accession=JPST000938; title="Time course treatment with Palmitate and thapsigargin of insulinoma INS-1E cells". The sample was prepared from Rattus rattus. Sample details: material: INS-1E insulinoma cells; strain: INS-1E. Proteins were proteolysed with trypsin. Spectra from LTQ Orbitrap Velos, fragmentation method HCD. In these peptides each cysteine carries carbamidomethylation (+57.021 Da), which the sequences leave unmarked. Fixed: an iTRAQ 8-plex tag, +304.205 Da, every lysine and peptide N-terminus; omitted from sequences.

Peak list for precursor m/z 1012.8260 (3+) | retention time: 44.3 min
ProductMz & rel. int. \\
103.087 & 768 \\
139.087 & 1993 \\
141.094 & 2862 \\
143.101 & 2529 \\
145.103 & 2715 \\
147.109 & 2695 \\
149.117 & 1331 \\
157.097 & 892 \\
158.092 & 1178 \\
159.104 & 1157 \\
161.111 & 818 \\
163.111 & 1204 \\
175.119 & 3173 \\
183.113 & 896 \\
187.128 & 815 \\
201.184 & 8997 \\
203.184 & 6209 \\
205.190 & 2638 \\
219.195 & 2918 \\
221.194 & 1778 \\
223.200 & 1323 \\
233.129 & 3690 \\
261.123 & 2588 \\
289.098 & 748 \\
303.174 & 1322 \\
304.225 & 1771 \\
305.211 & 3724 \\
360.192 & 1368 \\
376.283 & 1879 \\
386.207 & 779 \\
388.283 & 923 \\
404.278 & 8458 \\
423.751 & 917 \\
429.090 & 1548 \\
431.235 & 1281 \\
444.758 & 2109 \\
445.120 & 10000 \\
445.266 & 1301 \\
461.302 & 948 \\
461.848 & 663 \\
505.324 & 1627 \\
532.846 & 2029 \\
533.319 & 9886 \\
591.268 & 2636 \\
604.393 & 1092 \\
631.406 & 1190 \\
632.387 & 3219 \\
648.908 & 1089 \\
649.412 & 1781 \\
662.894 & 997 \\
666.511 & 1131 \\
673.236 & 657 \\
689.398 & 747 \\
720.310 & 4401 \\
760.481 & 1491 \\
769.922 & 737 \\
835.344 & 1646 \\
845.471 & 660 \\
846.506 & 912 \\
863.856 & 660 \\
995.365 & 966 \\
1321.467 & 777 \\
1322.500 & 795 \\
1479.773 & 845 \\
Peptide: VEVKPYVLDDQM[Oxidation]CDECQGAR
Estimated probability: 99%
Mods: oxidation on M12; Elemental formula: C113[13C]14H206N34[15N]2O43S3; Explained intensity: 39%; Cleavages seen: 12 of 19; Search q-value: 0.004; Precursor neutral mass: 3035.456 Da; Residues whose order the peaks leave open: P5-Y6, V7-M12, G18-A19
Peak identities: 175.119 y1+ | 303.174 y3+ | 431.235 y4+ | 591.268 y5+ | 720.310 y6+ | 835.344 y7+ | 995.365 y8+ | 404.278 b1+ | 533.319 b2+ | 632.387 b3+ | 532.846 b4++ | 662.894 b6++ | 158.092 y1-NH3+ | 1321.467 y11-CH4SO+ | 760.481 b8-NH3++ | 376.283 a1+ | 505.324 a2+ | 604.393 a3+ | 360.192 PYV internal | 305.211 intact tag